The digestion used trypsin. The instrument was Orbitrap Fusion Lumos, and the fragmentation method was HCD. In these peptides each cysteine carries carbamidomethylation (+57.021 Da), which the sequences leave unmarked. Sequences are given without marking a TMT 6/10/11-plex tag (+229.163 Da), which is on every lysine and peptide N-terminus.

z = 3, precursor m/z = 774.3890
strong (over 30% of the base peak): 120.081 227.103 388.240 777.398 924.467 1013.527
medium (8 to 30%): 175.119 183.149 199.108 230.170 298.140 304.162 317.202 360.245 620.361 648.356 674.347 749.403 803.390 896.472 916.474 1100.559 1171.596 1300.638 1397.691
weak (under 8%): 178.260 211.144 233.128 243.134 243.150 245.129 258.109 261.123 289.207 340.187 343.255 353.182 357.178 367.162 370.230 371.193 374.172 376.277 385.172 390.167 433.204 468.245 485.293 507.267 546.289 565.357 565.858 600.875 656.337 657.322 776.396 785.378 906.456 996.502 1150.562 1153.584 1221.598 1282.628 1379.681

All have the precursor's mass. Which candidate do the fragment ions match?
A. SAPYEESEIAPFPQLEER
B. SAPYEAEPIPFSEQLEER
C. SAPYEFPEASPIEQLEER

Candidate C: SAPYEFPEASPIEQLEER.

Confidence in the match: firm, 99%
Peak identities: [(175.119, "y1"), (304.162, "y2"), (433.204, "y3"), (546.289, "y4"), (674.347, "y5"), (803.390, "y6"), (916.474, "y7"), (1013.527, "y8"), (507.267, "y8²⁺"), (1100.559, "y9"), (1171.596, "y10"), (1300.638, "y11"), (1397.691, "y12"), (317.202, "b1"), (388.240, "b2"), (485.293, "b3"), (648.356, "b4"), (777.398, "b5"), (924.467, "b6"), (1150.562, "b8"), (1221.598, "b9"), (656.337, "y5-H2O"), (657.322, "y5-NH3"), (785.378, "y6-H2O"), (996.502, "y8-NH3"), (1153.584, "y10-H2O"), (1282.628, "y11-H2O"), (1379.681, "y12-H2O"), (370.230, "b2-H2O"), (906.456, "b6-H2O"), (289.207, "a1"), (360.245, "a2"), (620.361, "a4"), (749.403, "a5"), (896.472, "a6"), (183.149, "internal PI-CO"), (199.108, "internal PE-CO"), (211.144, "internal PI"), (227.103, "internal PE"), (233.128, "internal PY-CO"), (243.134, "internal IE"), (245.129, "internal FP"), (258.109, "internal EQ"), (261.123, "internal PY"), (298.140, "internal PEA"), (340.187, "internal PIE"), (353.182, "internal IEQ-H2O"), (371.193, "internal IEQ"), (374.172, "internal EFP"), (385.172, "internal PEAS"), (390.167, "internal PYE"), (468.245, "internal PIEQ"), (120.081, "imm. F"), (230.170, "tag ion")]